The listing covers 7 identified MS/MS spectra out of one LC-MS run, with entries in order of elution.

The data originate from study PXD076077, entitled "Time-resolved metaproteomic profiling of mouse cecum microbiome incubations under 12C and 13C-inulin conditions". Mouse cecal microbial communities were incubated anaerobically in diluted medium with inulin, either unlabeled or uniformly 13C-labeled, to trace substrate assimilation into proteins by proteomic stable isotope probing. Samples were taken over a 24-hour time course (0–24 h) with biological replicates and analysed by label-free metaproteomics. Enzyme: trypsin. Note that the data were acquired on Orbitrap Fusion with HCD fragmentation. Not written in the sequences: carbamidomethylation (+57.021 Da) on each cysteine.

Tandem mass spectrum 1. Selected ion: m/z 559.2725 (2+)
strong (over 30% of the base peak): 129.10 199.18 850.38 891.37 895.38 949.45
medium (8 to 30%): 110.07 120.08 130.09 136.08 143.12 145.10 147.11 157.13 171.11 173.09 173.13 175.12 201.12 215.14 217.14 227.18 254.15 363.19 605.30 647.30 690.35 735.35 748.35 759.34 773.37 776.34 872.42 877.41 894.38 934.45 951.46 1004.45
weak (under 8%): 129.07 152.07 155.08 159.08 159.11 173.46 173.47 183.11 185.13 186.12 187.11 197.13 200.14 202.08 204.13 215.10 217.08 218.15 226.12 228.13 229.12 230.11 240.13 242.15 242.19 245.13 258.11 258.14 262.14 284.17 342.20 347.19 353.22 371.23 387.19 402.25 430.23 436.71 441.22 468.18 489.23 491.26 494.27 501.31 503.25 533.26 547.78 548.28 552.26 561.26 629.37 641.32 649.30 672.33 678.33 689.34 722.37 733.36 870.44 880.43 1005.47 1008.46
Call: LIDENGEEAK, probability 0.99
Cleavages seen: 8 of 9
Interpreted peaks: 199.18: a2; 891.37: y8; 129.10: y1-H2O; 147.11: y1; 227.18: b2; 130.09: y1-NH3; 776.34: y7; 201.12: y2-NH3; 647.30: y6; 1004.45: y9; 218.15: y2; 533.26: y5; 347.19: y3; 342.20: b3; 200.14: y2-H2O

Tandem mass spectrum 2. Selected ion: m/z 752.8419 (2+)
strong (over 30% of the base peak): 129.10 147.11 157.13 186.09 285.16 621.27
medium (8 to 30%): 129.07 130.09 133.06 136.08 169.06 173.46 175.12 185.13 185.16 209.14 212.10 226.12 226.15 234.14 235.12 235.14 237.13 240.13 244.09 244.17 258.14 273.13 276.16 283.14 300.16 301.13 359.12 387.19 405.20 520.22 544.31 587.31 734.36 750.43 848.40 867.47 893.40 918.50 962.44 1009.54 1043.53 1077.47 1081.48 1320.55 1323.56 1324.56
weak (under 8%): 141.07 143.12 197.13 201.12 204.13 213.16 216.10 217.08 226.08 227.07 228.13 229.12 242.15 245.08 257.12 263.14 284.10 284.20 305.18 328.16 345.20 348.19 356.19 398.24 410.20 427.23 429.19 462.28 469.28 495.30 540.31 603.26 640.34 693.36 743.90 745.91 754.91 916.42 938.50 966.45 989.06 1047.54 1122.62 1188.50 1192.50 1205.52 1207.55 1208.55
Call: AIDQDNNLTDEEK, probability 0.99
Cleavages seen: 11 of 12
Interpreted peaks: 157.13: a2; 129.10: y1-H2O; 621.27: y5; 147.11: y1; 185.13: b2; 1077.47: y9; 1320.55: y11; 520.22: y4; 962.44: y8; 734.36: y6; 130.09: y1-NH3; 276.16: y2; 848.40: y7; 300.16: b3; 258.14: y2-H2O; 405.20: y3; 387.19: y3-H2O; 359.12: int. DQD; 1188.50: y10-NH3; 1205.52: y10; 603.26: y10^2; 410.20: b4-H2O
Looks chimeric with: KPHVLDIDPNAASK (2+, m/z 752.91): 226.15: b2; 234.14: y2; 305.18: y3; 462.28: b4; 587.31: y6; 918.50: b8; 1043.53: y10

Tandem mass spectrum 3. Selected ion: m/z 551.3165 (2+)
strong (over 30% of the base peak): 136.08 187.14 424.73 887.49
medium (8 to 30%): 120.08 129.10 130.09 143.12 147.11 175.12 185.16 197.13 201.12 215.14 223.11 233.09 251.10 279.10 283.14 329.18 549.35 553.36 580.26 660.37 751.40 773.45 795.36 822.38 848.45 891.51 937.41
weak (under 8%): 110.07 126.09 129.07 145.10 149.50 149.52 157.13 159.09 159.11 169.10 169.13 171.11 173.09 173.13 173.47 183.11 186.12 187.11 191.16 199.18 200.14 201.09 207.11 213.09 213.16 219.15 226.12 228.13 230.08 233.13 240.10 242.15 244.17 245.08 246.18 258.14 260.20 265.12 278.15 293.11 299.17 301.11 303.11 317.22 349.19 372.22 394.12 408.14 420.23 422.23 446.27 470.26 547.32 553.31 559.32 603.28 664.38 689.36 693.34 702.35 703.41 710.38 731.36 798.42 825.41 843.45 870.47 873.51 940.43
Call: TINLTNQGIK, probability 0.99
Cleavages seen: 7 of 9
Interpreted peaks: 187.14: a2; 887.49: y8; 215.14: b2; 147.11: y1; 129.10: y1-H2O; 660.37: y6; 130.09: y1-NH3; 773.45: y7; 329.18: b3; 197.13: b2-H2O; 825.41: b8-NH3; 317.22: y3; 559.32: y5; 870.47: y8-NH3; 260.20: y2; 299.17: int. QGI

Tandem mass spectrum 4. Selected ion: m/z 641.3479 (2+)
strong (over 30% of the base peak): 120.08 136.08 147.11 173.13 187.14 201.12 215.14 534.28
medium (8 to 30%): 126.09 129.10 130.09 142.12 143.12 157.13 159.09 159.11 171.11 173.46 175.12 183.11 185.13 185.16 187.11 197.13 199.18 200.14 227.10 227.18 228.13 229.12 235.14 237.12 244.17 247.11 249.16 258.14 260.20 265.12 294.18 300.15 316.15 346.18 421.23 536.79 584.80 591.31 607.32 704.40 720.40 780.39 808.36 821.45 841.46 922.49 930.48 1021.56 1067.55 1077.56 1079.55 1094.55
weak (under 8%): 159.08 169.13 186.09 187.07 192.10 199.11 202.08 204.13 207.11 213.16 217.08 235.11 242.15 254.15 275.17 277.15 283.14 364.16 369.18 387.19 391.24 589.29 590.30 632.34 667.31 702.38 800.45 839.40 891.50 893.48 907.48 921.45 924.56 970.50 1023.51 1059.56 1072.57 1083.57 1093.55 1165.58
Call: LTPEHLAEMIK, probability 0.99
Cleavages seen: 9 of 10
Interpreted peaks: 534.28: y9^2; 187.14: a2; 147.11: y1; 215.14: b2; 1067.55: y9; 129.10: y1-H2O; 421.23: y7^2; 841.46: y7; 130.09: y1-NH3; 704.40: y6; 197.13: b2-H2O; 294.18: b3-H2O; 591.31: y5; 260.20: y2; 584.80: y10^2; 970.50: y8; 391.24: y3; 632.34: parent-H2O^2; 364.16: int. PEH

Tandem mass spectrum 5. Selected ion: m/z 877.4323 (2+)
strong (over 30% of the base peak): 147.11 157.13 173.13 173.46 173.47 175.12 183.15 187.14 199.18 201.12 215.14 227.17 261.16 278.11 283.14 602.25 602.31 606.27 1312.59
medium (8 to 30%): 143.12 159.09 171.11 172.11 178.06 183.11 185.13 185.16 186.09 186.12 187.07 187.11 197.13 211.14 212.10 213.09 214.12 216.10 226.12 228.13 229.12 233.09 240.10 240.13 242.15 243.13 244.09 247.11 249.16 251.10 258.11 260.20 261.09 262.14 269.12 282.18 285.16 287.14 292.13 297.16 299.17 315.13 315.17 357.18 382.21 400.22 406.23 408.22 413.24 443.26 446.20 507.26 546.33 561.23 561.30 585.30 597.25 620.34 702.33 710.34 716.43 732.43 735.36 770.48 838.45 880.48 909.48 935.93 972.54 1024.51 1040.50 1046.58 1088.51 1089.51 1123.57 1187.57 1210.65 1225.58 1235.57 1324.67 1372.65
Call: LGNPGQYDAFAINM[Oxidation]VK, probability 0.90
Cleavages seen: 10 of 15
Interpreted peaks: 147.11: y1; 382.21: b4; 171.11: b2; 1187.57: y10; 143.12: a2; 507.26: y4; 620.34: y5; 1024.51: y9; 838.45: y7; 735.36: y13^2; 443.26: y4-CH4SO; 909.48: y8; 1372.65: y12; 285.16: b3

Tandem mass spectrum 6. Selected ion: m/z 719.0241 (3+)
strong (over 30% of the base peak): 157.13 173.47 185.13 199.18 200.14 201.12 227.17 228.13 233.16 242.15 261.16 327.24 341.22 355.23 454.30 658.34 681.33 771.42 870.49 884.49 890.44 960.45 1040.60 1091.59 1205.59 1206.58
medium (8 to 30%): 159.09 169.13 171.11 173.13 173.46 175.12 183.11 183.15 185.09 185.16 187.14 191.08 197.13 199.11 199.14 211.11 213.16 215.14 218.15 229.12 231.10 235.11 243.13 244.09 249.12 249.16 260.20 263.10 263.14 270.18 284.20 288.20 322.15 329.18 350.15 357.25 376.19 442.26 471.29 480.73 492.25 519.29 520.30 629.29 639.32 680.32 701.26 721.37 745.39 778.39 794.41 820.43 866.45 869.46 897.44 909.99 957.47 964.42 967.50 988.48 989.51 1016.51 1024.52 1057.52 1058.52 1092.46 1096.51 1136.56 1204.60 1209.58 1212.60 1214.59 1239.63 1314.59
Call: FLDPPLHEFVPTEEEDIK, probability 0.90
Cleavages seen: 6 of 17
Interpreted peaks: 890.44: y15^2; 233.16: a2; 1206.58: y10; 960.45: y8; 261.16: b2; 260.20: y2; 820.43: b7; 376.19: b3; 480.73: y8^2

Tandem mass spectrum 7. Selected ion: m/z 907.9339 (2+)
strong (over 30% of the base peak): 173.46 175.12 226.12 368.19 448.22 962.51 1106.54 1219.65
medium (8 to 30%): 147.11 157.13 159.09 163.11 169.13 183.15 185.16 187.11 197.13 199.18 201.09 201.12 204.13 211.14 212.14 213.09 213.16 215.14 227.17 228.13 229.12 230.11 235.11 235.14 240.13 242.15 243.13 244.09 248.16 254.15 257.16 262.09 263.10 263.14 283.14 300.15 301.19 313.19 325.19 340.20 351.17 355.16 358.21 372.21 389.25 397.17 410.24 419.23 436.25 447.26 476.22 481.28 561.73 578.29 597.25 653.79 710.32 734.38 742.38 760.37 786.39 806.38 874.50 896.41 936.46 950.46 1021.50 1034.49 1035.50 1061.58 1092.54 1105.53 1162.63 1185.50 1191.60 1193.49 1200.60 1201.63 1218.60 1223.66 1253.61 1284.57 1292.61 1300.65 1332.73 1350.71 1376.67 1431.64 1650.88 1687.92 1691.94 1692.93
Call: EGIDFFPLSVEYNER, probability 0.90
Cleavages seen: 5 of 14
Interpreted peaks: 1106.54: y9; 175.12: y1; 1253.61: y10; 397.17: b4-H2O; 896.41: y7; 300.15: b3